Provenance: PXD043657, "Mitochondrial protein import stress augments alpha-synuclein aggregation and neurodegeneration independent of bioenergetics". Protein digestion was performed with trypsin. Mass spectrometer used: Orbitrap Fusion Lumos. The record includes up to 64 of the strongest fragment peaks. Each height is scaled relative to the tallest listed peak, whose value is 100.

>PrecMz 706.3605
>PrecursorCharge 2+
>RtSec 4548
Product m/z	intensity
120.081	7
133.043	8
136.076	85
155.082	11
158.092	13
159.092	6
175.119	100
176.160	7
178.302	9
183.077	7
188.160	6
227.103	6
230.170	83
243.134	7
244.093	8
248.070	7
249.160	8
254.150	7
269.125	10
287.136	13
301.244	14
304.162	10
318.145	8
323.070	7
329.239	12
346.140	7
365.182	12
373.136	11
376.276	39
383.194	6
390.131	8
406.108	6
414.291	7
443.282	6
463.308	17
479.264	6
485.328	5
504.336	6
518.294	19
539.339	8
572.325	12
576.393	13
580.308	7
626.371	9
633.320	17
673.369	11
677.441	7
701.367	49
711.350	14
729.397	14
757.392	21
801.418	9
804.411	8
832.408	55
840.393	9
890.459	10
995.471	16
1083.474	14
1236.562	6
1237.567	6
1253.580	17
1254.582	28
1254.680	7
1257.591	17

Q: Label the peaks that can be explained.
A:
* 175.119 = y1
* 304.162 = y2
* 580.308 = y4
* 711.350 = y5
* 840.393 = y6
* 1083.474 = y8
* 329.239 = b1
* 443.282 = b2
* 572.325 = b3
* 701.367 = b4
* 832.408 = b5
* 995.471 = b6
* 158.092 = y1-NH3
* 287.136 = y2-NH3
* 301.244 = a1
* 673.369 = a4
* 804.411 = a5
* 243.134 = internal IE
* 244.093 = internal NE
* 373.136 = internal NEE
* 390.131 = internal EEM
* 136.076 = Y immonium
* 230.170 = whole tag

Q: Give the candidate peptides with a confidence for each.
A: [TMT6plex]-VNEEMYIER (very high)

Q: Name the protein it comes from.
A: Calcium-dependent secretion activator 1 (Cadps, Q80TJ1), residues 1250 to 1258.

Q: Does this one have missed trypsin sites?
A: Count: 0.